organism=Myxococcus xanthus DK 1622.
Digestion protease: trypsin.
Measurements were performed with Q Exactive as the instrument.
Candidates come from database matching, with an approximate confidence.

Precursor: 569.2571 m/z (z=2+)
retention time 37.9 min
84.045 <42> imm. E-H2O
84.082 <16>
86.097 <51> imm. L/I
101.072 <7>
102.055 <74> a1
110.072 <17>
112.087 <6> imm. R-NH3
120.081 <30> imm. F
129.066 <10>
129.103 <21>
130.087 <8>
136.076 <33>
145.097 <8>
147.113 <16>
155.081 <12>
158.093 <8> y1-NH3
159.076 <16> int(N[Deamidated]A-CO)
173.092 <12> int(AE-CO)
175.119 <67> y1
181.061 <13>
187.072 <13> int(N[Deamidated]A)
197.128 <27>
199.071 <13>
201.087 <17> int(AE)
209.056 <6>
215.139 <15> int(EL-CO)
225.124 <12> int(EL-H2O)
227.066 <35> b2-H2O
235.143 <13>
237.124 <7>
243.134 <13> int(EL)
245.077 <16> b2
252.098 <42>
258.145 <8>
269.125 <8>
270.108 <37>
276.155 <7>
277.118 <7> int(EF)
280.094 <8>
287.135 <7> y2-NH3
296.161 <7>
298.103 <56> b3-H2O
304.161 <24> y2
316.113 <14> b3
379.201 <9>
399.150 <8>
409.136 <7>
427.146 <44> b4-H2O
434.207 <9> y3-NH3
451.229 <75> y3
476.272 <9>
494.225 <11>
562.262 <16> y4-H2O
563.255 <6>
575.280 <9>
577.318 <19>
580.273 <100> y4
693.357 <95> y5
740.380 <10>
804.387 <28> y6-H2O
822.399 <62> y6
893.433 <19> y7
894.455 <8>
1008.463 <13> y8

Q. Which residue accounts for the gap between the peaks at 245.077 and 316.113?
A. The step is 71.036; alanine (A) has residue mass 71.037 and matches it.

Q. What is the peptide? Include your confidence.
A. EN[Deamidated]AELEFER (0.99)

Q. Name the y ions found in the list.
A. y1, y2, y3, y4, y5, y6, y7 and y8.

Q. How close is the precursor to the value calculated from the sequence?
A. Calculated m/z 569.2566 implies an error of +0.9 ppm.

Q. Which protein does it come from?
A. Aconitate hydratase (acnA, Q1DCK3), residues 142 to 150.

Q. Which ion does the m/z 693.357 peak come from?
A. m/z 693.357 represents y5, namely the last 5 residues (LEFER), charge 1+.